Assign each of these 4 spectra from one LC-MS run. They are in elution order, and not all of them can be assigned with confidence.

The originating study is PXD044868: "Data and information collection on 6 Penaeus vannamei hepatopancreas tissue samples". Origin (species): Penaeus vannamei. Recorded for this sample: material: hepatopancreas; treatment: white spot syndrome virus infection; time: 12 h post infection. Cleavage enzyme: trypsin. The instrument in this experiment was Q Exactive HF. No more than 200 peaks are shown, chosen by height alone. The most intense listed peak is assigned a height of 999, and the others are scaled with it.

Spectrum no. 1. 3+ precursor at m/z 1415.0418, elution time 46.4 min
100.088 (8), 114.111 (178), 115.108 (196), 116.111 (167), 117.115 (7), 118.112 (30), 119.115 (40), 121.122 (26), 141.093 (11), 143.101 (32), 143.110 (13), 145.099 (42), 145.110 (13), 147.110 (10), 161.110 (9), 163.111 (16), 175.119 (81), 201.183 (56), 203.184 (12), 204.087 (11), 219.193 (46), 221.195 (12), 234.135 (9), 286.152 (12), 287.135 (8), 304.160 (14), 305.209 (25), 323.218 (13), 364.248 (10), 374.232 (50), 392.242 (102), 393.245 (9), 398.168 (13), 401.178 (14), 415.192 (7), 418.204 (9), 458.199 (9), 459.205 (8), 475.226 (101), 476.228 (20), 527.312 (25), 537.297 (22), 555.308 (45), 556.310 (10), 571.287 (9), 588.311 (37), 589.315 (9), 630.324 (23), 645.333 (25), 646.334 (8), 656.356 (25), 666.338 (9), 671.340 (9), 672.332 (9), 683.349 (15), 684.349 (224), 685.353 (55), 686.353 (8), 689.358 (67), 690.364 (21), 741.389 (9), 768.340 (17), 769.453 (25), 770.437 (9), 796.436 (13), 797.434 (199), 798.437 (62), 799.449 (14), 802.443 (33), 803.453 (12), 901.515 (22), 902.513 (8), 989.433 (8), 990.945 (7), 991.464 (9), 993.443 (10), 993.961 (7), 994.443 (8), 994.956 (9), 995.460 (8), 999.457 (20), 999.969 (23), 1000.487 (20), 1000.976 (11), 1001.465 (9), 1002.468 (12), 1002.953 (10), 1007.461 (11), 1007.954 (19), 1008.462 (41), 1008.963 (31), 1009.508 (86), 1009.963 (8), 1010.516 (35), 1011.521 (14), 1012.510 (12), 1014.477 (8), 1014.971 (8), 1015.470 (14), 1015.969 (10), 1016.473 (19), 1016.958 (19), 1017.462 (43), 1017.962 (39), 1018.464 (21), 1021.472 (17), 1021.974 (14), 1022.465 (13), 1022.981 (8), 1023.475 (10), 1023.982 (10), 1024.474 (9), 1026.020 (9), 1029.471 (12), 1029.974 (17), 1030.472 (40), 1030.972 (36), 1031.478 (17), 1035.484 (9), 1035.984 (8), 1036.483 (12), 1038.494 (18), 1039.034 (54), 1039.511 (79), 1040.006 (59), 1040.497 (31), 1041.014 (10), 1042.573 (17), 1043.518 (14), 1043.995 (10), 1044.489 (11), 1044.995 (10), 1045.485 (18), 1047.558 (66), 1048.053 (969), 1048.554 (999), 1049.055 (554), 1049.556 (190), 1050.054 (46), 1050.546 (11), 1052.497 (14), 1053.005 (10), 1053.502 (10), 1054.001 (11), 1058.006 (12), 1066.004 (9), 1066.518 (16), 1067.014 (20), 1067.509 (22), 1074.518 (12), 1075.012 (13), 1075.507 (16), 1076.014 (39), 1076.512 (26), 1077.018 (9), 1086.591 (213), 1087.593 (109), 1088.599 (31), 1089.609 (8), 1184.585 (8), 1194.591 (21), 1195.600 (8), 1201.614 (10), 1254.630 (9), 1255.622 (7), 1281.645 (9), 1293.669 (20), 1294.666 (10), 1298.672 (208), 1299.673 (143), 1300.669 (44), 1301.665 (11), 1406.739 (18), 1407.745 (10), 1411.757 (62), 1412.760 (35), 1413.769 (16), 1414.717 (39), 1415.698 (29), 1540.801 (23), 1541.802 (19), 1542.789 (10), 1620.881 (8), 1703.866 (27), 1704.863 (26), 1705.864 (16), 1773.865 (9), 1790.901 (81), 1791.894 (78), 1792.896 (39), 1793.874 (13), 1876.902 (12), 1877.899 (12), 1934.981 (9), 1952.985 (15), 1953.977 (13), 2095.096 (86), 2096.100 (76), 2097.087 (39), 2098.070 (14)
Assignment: (itraq8)-EK(itraq8)LC(cam)YIALDFESEMNSYELPDGQVITIGNER selected as M+1 (confidence 0.65); or (itraq8)-EK(itraq8)LC(cam)YIALDFESEMN(deam)SYELPDGQVITIGNER (confidence 0.25)
Protein's organism: Penaeus vannamei
Annotated peaks for the first candidate: 1086.591 y10+, 1298.672 y12+, 115.108 reporter ion, 114.111 reporter ion, 116.111 reporter ion, 1299.673 y12+ isotope, 1087.593 y10+ isotope, 475.226 y4+, 1790.901 y16+, 175.119 y1+, 1791.894 y16+ isotope, 689.358 y6+, 1411.757 y13+, 1300.669 y12+ 2nd isotope, 119.115 reporter ion, 1792.896 y16+ 2nd isotope, 1414.717 p+++, 588.311 y5+, 1412.760 y13+ isotope, 802.443 y7+, 1088.599 y10+ 2nd isotope, 118.112 reporter ion, 1703.866 y15+, 1704.863 y15+ isotope, 121.122 reporter ion, 1540.801 y14+, 901.515 y8+, 690.364 y6+ isotope, 476.228 y4+ isotope, 1541.802 y14+ isotope, 1413.769 y13+ 2nd isotope, 1705.864 y15+ 2nd isotope, 401.178 y3-NH3+, 304.160 y2+, 398.168 PDGQ internal, 803.453 y7+ isotope, 286.152 y2-H2O+, 1301.665 y12+ 3rd isotope, 1201.614 y11+, 672.332 y6-NH3+, 458.199 y4-NH3+, 1281.645 y12-NH3+, 418.204 y3+, 1773.865 y16-NH3+, 589.315 y5+ isotope, 571.287 y5-NH3+, 287.135 y2-NH3+, 902.513 y8+ isotope, 1184.585 y11-NH3+, 1089.609 y10+ 3rd isotope, 117.115 reporter ion

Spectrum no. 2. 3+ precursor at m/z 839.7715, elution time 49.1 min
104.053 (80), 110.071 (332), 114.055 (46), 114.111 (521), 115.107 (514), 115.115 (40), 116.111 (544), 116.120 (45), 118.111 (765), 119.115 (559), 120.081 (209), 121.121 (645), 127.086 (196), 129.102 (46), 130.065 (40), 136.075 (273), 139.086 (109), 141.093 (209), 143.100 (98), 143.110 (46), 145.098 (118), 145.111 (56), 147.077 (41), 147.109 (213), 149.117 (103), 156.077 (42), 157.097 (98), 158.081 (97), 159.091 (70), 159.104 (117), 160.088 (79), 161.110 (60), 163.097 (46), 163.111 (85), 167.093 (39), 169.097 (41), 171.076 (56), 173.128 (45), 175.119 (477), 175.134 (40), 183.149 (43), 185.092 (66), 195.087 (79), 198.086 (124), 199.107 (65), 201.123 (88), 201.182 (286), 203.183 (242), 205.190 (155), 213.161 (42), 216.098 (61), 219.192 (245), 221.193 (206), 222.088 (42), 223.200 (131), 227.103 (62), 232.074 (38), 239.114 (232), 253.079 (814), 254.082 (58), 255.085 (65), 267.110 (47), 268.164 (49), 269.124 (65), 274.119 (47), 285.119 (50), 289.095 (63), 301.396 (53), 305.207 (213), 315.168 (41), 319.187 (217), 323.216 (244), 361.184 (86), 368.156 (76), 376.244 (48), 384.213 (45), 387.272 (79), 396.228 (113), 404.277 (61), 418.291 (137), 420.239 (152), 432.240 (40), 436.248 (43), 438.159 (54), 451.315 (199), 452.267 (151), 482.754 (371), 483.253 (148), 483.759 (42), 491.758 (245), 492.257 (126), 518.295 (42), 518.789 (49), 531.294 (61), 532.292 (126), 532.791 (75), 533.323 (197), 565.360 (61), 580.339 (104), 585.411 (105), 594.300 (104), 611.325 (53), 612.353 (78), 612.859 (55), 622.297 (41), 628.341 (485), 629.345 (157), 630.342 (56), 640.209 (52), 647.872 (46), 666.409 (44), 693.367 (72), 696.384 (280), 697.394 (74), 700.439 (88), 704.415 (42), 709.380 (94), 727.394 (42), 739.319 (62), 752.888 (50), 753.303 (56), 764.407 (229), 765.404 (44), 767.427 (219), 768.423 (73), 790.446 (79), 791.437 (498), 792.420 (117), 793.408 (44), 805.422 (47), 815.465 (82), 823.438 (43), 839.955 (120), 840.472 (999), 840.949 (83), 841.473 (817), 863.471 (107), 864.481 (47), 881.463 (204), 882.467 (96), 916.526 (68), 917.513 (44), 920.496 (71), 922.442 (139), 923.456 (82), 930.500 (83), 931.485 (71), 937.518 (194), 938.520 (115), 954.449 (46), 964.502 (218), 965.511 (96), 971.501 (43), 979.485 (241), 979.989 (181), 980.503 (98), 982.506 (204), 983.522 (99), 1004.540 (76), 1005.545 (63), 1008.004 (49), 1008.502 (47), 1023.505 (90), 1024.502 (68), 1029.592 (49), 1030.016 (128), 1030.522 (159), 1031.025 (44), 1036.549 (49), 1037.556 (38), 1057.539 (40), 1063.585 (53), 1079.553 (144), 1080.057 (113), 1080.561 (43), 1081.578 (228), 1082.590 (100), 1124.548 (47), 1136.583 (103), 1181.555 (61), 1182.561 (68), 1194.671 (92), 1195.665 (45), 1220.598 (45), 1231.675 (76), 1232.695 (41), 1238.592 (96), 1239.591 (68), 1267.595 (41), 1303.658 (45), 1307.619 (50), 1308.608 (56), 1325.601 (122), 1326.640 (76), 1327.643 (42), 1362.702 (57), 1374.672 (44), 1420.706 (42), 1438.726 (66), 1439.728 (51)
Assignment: (itraq8)-DLFAN(deam)IVLSGGTTMYPGIADR selected as M+1 (confidence 0.70); or (itraq8)-DLFANNVLSGGTTMYPGIADR selected as M+1 (confidence 0.10); or (itraq8)-DLFANIVLSGGTTMYPGIADR selected as M+2 (confidence 0.10)
Annotated peaks for the first candidate: 118.111 reporter ion, 121.121 reporter ion, 119.115 reporter ion, 116.111 reporter ion, 114.111 reporter ion, 115.107 reporter ion, 628.341 y6+, 175.119 y1+, 136.075 imm(Y), 533.323 b2+, 629.345 y6+ isotope, 420.239 b1+, 922.442 y8+, 1325.601 y13+, 1238.592 y12+, 1023.505 y9+, 361.184 y3+, 104.053 imm(M), 1024.502 y9+ isotope, 1182.561 y11+ isotope, 1239.591 y12+ isotope, 1438.726 y14+, 531.294 y5+, 1181.555 y11+, 1308.608 y13-NH3+, 611.325 y6-NH3+, 1439.728 y14+ isotope, 1307.619 y13-H2O+, 1124.548 y10+, 116.120 reporter ion, 1420.706 y14-H2O+, 115.115 reporter ion

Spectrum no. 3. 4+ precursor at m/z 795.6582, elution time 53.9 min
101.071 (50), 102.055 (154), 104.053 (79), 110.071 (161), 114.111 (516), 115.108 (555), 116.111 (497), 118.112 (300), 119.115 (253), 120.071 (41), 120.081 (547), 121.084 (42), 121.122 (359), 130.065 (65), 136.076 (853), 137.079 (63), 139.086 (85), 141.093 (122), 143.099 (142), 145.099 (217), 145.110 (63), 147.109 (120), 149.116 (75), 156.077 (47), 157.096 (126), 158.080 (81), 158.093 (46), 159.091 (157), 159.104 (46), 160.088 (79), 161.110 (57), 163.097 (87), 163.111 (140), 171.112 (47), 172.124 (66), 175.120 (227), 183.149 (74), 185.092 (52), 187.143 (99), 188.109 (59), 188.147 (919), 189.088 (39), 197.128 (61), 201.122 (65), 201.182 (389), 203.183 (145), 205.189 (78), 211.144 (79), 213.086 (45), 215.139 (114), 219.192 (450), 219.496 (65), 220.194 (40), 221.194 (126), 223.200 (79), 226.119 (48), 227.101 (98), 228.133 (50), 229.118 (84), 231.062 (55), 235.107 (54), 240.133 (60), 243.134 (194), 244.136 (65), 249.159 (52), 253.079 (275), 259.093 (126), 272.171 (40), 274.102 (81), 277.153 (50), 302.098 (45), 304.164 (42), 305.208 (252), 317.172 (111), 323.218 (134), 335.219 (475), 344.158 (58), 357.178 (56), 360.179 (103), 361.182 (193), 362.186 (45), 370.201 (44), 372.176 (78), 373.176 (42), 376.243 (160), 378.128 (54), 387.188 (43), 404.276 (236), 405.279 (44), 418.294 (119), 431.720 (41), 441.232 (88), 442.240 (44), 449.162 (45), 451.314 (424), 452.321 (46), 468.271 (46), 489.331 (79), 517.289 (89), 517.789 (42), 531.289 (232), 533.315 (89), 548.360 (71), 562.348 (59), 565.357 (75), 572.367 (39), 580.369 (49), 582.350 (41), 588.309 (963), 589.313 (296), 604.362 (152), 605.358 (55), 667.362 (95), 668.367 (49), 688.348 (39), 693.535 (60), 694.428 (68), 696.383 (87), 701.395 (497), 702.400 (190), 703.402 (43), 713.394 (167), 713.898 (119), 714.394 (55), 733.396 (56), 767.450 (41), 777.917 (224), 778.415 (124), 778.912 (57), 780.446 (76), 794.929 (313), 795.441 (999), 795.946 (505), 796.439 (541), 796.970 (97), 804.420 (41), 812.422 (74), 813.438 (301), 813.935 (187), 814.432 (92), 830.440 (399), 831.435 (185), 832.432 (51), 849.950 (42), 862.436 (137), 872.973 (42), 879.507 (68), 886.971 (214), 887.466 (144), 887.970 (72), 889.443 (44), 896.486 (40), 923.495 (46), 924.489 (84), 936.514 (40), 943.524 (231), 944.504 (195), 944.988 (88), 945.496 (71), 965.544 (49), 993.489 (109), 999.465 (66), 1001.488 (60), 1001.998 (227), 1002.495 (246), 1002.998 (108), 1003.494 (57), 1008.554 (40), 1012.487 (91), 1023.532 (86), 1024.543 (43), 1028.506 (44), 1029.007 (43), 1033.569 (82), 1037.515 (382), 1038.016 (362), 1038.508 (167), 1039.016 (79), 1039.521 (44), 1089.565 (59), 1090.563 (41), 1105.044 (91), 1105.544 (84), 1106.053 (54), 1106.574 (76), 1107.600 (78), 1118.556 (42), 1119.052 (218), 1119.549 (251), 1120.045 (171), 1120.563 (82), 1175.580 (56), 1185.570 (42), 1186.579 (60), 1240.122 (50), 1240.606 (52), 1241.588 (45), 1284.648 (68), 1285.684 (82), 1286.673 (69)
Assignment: (itraq8)-ALDEEMK(itraq8)EAFN(deam)N(deam)AYLELGGLGER (confidence 0.95)
Precursor error: +2.6 ppm; Explained intensity: 44%
Annotated peaks: 588.309 y6+, 136.076 imm(Y), 115.108 reporter ion, 114.111 reporter ion, 116.111 reporter ion, 701.395 y7+, 830.440 y8+, 1037.515 b13++, 1038.016 b13++ isotope, 121.122 reporter ion, 813.438 b9++, 118.112 reporter ion, 589.313 y6+ isotope, 119.115 reporter ion, 1119.549 b14++ isotope, 1002.495 b12++ isotope, 531.289 y5+, 943.524 y9+, 175.120 y1+, 1001.998 b12++, 777.917 b8++, 1119.052 b14++, 886.971 b10++, 361.182 y3+, 702.400 y7+ isotope, 813.935 b9++ isotope, 1120.045 b14++ 2nd isotope, 713.394 b7++, 376.243 b1+, 102.055 imm(E), 604.362 b3+, 887.466 b10++ isotope, 862.436 b5+, 778.415 b8++ isotope, 713.898 b7++ isotope, 993.489 b6+, 1002.998 b12++ 2nd isotope, 814.432 b9++ 2nd isotope, 104.053 imm(M), 489.331 b2+, 1106.574 y10+, 812.422 y8-H2O+, 887.970 b10++ 2nd isotope, 137.079 imm(Y) isotope, 1089.565 y10-NH3+, 344.158 y3-NH3+, 778.912 b8++ 2nd isotope, 1003.494 b12++ 3rd isotope, 733.396 b4+, 1175.580 b15++, 357.178 ELGG internal, 714.394 b7++ 2nd isotope, 378.128 FN(deam)N(deam) internal, 1240.122 b16++, 228.133 LGG internal, 158.093 y1-NH3+, 302.098 N(deam)N(deam)A internal, 362.186 y3+ isotope, 1028.506 b13-H2O++, 1029.007 b13-H2O++ isotope, 703.402 y7+ 2nd isotope, 304.164 y2+, 804.420 b9-H2O++, 1090.563 y10-NH3+ isotope

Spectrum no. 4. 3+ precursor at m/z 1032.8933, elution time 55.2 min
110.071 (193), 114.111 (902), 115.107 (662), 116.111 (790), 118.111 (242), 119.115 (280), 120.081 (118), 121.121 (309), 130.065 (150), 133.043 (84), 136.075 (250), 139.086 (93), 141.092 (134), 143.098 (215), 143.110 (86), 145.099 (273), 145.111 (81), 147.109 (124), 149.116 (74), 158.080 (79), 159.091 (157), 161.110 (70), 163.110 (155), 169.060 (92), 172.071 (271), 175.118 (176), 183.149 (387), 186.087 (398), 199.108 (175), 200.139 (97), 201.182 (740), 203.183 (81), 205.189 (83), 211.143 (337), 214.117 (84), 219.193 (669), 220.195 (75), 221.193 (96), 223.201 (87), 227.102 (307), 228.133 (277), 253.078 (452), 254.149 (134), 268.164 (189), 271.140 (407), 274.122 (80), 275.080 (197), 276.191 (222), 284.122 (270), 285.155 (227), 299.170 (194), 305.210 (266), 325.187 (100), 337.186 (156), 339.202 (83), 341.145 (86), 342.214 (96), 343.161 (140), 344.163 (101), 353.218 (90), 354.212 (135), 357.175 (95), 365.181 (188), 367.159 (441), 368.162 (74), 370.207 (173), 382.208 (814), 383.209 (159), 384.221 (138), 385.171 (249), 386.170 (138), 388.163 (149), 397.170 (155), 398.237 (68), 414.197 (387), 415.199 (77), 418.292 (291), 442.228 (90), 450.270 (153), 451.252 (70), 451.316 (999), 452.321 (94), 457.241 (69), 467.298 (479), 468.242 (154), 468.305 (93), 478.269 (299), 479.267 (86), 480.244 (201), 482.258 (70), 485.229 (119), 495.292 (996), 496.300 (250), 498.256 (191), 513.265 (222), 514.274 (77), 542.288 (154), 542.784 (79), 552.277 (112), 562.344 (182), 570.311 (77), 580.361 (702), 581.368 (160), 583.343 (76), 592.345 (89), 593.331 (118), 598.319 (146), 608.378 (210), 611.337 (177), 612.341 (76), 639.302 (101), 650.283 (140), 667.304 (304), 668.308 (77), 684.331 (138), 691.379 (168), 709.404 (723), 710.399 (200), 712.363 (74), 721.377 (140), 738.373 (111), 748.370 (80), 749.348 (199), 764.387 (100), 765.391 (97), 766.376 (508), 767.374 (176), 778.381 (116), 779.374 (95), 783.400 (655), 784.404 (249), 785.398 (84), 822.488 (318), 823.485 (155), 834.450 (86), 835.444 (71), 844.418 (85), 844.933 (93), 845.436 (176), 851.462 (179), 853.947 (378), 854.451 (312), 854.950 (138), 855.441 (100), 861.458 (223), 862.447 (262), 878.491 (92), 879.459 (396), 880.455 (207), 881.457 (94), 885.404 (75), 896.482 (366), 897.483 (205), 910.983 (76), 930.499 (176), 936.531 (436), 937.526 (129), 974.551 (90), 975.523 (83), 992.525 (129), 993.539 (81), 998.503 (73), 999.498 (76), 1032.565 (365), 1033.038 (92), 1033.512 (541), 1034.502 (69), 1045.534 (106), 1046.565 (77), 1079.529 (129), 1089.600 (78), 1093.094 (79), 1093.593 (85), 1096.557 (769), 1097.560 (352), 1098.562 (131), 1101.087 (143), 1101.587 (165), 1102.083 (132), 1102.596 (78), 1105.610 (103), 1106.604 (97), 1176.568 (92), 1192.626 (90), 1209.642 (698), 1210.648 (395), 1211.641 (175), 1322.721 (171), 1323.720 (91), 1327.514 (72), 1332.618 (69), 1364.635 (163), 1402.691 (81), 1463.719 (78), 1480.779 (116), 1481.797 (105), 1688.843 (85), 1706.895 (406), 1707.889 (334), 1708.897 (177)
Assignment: ANLDVGNVIPIGNLPEGTIIC(cam)NLEEK(itraq8) (confidence 0.99)
Precursor error: +3.3 ppm; Explained intensity: 57%
Annotated peaks: 451.316 y1+, 495.292 PIGNL internal, 114.111 reporter ion, 382.208 PIGN internal, 116.111 reporter ion, 1096.557 y6+, 709.404 y3+, 580.361 y2+, 1209.642 y7+, 115.107 reporter ion, 783.400 b8+, 766.376 b8-NH3+, 936.531 y5+, 271.140 VGN internal, 1706.895 y12+, 186.087 b2+, 879.459 b9-NH3+, 1210.648 y7+ isotope, 414.197 b4+, 853.947 y12++, 896.482 b9+, 1097.560 y6+ isotope, 1707.889 y12+ isotope, 822.488 y4+, 854.451 y12++ isotope, 121.121 reporter ion, 667.304 b7-NH3+, 119.115 reporter ion, 284.122 PEG internal, 305.210 tag ion, 496.300 PIGNL internal isotope, 784.404 b8+ isotope, 385.171 PEGT internal, 118.111 reporter ion, 285.155 IGN internal, 513.265 b5+, 880.455 b9-NH3+ isotope, 897.483 b9+ isotope, 299.170 b3+, 498.256 PEGTI internal, 268.164 PIG internal, 562.344 y2-H2O+, 1708.897 y12+ 2nd isotope, 611.337 PEGTII internal, 767.374 b8-NH3+ isotope, 845.436 y12-NH3++, 1211.641 y7+ 2nd isotope, 370.207 VGNV internal, 1322.721 y8+, 691.379 y3-H2O+, 1101.587 y17++ isotope, 581.368 y2+ isotope, 383.209 PIGN internal isotope, 397.170 b4-NH3+, 823.485 y4+ isotope, 388.163 IC(cam)N internal, 1101.087 y17++, 343.161 NLD internal, 684.331 b7+, 384.221 GNVI internal, 854.950 y12++ 2nd isotope, 1102.083 y17++ 2nd isotope, 1098.562 y6+ 2nd isotope, 1079.529 y6-NH3+, 937.526 y5+ isotope, 1480.779 y10+, 552.277 b6-H2O+, 325.187 NLP internal, 357.175 NLE internal, 452.321 y1+ isotope, 881.457 b9-NH3+ 2nd isotope, 844.933 y12-H2O++, 169.060 b2-NH3+, 1323.720 y8+ isotope, 442.228 NLDV internal, 1192.626 y7-NH3+, 592.345 PIGNLP internal, 133.043 imm(C(cam)), 975.523 b10-H2O+, 1089.600 b11-NH3+, 415.199 b4+ isotope, 668.308 b7-NH3+ isotope, 612.341 PEGTII internal isotope, 398.237 IGNL internal